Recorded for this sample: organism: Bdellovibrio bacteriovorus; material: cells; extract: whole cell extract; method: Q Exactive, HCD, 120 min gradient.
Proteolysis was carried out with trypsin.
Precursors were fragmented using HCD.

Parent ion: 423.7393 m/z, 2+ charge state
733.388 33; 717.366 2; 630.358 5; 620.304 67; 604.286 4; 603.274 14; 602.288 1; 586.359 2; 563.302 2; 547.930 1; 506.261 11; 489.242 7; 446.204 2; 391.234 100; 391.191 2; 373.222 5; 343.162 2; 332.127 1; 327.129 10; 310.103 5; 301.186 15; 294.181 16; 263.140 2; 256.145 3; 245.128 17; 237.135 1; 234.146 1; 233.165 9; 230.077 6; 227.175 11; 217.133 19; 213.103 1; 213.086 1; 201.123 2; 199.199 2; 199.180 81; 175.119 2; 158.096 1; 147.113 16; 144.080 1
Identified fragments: 147.113 y1 | 294.181 y2 | 391.234 y3 | 506.261 y4 | 620.304 y5 | 733.388 y6 | 227.175 b2 | 373.222 y3-H2O | 602.288 y5-H2O | 603.274 y5-NH3 | 199.180 a2 | 213.086 internal DP | 217.133 internal PF-CO | 230.077 internal ND | 245.128 internal PF | 327.129 internal NDP | 343.162 internal IND
Peptide call: LINDPFK
Estimated probability: 99%
Modified residues: none; Elemental formula: C40H63N9O11; Calculated monoisotopic mass: 845.4647 Da; Precursor error: -0.8 ppm; Matched intensity: 85%; Cleavages seen: 6 of 6; Measured neutral mass: 845.464 Da; Stretches of unproven order: none